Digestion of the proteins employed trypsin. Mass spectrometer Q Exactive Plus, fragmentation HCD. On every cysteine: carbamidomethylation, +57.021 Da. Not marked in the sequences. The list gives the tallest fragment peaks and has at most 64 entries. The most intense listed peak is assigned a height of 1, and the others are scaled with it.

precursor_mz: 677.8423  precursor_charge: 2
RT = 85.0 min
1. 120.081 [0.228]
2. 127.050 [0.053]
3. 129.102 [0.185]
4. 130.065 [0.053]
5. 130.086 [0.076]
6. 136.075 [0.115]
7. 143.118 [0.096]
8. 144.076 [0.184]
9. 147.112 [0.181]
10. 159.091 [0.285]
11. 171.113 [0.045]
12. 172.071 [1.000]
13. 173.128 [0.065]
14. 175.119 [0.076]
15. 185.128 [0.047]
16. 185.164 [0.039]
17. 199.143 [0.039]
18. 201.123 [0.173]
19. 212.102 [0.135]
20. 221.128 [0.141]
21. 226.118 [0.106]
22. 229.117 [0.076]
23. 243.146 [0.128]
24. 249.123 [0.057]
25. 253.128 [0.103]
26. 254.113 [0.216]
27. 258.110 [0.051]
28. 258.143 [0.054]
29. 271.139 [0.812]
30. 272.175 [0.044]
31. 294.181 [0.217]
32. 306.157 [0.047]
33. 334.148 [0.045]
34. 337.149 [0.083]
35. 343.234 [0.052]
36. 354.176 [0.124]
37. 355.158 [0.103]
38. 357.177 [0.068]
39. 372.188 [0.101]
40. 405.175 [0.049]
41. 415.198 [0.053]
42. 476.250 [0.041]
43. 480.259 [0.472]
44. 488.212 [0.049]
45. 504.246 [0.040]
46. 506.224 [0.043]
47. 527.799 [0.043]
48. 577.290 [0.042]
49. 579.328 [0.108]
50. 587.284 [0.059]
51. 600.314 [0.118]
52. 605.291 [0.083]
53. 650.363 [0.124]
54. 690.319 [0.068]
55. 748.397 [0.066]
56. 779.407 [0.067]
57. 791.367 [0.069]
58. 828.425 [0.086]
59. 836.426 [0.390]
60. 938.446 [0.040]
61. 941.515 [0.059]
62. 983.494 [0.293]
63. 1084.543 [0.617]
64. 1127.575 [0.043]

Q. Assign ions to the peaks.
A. immonium F = 120.08; y_1-18 = 129.10; y_1-17 = 130.09; internal-AV-28 = 143.12; a_2 = 144.08; y_1 = 147.11; immonium W = 159.09; internal-AV = 171.11; b_2 = 172.07; internal-VT-28 = 173.13; internal-VT = 201.12; internal-TF-28 = 221.13; a_3 = 243.15; internal-TF = 249.12; b_3-18 = 253.13; b_3-17 = 254.11; internal-GEA = 258.11; internal-GVT = 258.14; b_3 = 271.14; y_2 = 294.18; b_4-18 = 354.18; b_4-17 = 355.16; internal-GEAV = 357.18; b_4 = 372.19; internal-FGEA = 405.18; y_3 = 480.26; y_4 = 579.33; y_5 = 650.36; y_6 = 779.41; y_7 = 836.43; y_8 = 983.49; y_9 = 1084.54

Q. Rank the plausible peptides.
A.
- NGVTFGEAVWFK (99%)